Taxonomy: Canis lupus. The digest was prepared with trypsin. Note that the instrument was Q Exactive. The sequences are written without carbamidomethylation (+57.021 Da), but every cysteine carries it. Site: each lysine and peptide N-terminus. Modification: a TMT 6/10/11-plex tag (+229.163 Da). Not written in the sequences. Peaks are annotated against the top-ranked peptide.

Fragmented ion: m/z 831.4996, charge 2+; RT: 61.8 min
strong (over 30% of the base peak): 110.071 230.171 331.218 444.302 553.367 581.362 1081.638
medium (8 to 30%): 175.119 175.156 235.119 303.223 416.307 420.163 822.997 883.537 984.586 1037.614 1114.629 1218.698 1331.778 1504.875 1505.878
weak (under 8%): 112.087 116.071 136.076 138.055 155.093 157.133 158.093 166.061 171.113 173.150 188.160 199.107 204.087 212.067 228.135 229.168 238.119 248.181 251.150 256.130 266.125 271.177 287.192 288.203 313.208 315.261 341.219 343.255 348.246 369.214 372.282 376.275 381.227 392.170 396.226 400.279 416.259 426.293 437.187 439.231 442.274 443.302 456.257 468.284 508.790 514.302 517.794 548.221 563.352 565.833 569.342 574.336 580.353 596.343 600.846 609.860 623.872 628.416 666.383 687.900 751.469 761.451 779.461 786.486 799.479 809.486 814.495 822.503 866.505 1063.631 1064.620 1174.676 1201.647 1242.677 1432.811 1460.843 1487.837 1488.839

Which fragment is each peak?
y1 +R at 175.119, y2 +L at 288.203, y3 +Q at 416.259, y5 +LV at 628.416, y7 +GT at 786.486, y8 +P at 883.537, y8 2+ at 442.274, y9 +T at 984.586, y10 +P at 1081.638, y11 +H at 1218.698, y11 2+ at 609.860, y12 +L at 1331.778, b1 +T at 331.218, b2 +L at 444.302, b3 +H at 581.362, b5 +PT at 779.461, b8 2+ +PGT at 517.794, b9 2+ +L at 574.336, b10 2+ +V at 623.872, b11 2+ +Q at 687.900, y1-NH3 at 158.093, y2-NH3 at 271.177, y8-NH3 at 866.505, y10-H2O at 1063.631, y10-NH3 at 1064.620, y11-H2O 2+ at 600.846, b2-H2O at 426.293, b3-H2O at 563.352, b5-H2O at 761.451, b8-H2O 2+ at 508.790, a1 at 303.223, a2 at 416.307, a3 at 553.367, a5 at 751.469, p-H2O 2+ at 822.503, p-NH3 2+ at 822.997, int(PT-CO) at 171.113, int(PT) at 199.107, int(VQ) at 228.135, int(HP) at 235.119, int(TPG-H2O) at 238.119, int(LH) at 251.150, int(TPG) at 256.130, int(LVQ) at 341.219, int(PGTL) at 369.214, int(PGTLV) at 468.284, int(PGTLVQ) at 596.343, immonium H at 110.071, immonium R-NH3 at 112.087, whole tag at 230.171

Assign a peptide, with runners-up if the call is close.
TLHPTPGTLVQLR
Estimated confidence: 99%
Runners-up: none close

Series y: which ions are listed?
y1, y2, y3, y5, y7, y8, y9, y10, y11 and y12.

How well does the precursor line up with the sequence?
The m/z calculates to 831.4986, so the error is +1.2 ppm.

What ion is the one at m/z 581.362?
The peak at m/z 581.362 comes from b3, that is, the first 3 residues (TLH), charge 1+.